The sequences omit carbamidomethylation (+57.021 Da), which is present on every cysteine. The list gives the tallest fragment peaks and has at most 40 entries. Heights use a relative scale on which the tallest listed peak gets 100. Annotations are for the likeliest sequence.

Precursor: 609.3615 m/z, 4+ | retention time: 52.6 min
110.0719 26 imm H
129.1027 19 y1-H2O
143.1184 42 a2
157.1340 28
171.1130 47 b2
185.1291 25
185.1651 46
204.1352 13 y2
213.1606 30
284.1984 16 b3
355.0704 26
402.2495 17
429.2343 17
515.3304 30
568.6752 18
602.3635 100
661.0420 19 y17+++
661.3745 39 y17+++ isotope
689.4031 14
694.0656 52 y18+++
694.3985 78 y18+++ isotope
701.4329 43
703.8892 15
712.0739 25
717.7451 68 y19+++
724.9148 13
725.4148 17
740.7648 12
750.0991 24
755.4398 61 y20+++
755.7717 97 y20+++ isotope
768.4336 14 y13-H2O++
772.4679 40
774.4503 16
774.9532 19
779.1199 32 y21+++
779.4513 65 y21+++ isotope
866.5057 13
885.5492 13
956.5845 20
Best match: VALAVSLNLRTFLRLQPHSNGK
Confidence: good, 90%
PTMs: none | Molecular formula: C109H184N34O29 | Precursor mass error: +8.2 ppm | Share of listed intensity explained: 53% | From protein: Mevalonate kinase (MVK, Q03426) | Location: 27-48

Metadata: Biological source: Homo sapiens. Protein cleavage by trypsin. Peptide fragmentation: HCD.